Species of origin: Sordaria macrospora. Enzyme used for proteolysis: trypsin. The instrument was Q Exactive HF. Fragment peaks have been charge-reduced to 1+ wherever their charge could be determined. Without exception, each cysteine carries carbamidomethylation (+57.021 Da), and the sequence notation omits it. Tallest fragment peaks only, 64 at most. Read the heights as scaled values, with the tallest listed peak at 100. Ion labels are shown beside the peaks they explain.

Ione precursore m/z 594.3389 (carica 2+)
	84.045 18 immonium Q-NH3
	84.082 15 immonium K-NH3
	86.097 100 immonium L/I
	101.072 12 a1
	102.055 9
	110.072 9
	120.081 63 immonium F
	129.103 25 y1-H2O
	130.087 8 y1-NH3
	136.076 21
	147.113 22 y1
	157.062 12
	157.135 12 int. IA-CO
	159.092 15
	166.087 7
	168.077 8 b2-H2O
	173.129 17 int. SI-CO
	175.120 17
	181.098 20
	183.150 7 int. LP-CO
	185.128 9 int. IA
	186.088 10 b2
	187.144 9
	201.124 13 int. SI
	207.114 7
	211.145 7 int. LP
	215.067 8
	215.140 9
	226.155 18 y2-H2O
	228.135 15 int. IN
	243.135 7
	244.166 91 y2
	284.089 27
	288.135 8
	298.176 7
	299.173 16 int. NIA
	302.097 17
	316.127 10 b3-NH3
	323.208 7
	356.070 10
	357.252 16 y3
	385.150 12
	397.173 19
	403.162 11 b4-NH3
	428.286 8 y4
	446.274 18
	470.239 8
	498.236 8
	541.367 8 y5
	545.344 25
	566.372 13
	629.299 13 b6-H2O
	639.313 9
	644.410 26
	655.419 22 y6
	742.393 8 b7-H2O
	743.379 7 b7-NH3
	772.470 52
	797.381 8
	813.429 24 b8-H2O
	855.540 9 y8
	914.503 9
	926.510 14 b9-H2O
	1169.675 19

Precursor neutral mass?
The m/z less the proton mass (1.00728), all multiplied by 2, is 1186.663 Da.

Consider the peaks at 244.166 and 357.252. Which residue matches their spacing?
That is a gap of 113.086, so it matches leucine or isoleucine (L/I) (residue mass 113.084).

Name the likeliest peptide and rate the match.
QGFSINIALPK
Confidence in the match: 90%
Alternatives: none close

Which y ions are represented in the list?
y1, y2, y3, y4, y5, y6 and y8.

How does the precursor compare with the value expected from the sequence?
Expected m/z 594.3428; deviation -6.5 ppm.

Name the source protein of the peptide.
J domain-containing protein (SMACR_02255, A0A8S8ZEA3), residues 185 to 195.

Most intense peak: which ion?
Peak at m/z 86.097, assigned immonium L/I: the immonium ion of leucine or isoleucine.